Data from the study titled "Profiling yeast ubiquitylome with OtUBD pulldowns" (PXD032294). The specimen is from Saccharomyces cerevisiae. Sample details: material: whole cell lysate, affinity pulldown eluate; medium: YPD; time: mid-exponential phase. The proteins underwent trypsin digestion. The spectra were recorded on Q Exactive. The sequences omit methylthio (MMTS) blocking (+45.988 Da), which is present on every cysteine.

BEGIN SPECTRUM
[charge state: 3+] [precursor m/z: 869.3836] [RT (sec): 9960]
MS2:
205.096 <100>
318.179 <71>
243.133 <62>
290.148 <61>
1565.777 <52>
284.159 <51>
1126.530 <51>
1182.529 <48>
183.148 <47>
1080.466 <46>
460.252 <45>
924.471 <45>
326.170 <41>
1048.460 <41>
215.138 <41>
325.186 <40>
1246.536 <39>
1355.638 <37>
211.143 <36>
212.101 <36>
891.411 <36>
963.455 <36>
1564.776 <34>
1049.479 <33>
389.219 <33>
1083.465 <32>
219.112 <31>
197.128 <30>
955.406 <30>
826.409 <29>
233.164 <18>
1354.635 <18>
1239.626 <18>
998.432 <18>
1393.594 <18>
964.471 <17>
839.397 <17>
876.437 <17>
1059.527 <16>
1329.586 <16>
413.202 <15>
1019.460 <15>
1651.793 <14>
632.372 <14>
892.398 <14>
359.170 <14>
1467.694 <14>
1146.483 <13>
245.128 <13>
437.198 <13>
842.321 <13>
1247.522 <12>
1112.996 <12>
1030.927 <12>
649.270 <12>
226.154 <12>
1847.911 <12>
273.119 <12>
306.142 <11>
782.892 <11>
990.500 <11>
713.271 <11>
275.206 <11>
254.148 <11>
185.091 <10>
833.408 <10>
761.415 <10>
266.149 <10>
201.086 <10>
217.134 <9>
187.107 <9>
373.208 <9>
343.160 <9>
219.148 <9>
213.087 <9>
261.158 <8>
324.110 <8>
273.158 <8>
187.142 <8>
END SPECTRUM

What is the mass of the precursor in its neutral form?
The value is 2605.129 Da, the product of (m/z − 1.00728) and 3.

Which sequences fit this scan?
GFLETGNLEDHFYQLEM[Oxidation]ELCR
Match probability: 99%

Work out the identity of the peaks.
324.110 y2; 437.198 y3; 713.271 y5; 842.321 y6; 955.406 y7; 1083.465 y8; 1246.536 y9; 1393.594 y10; 1080.466 y17++; 205.096 b2; 318.179 b3; 891.411 y7-CH4SO; 1019.460 y8-CH4SO; 1182.529 y9-CH4SO; 1048.460 y17-CH4SO++

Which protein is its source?
V-type proton ATPase subunit d (VMA6, P32366), residues 277 to 297.

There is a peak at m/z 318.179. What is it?
The signal at m/z 318.179 is annotated b3: the first 3 residues (GFL), charge 1+.

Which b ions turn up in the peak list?
b2 and b3.

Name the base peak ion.
The signal at m/z 205.096 corresponds to b2, namely the first 2 residues (GF), charge 1+.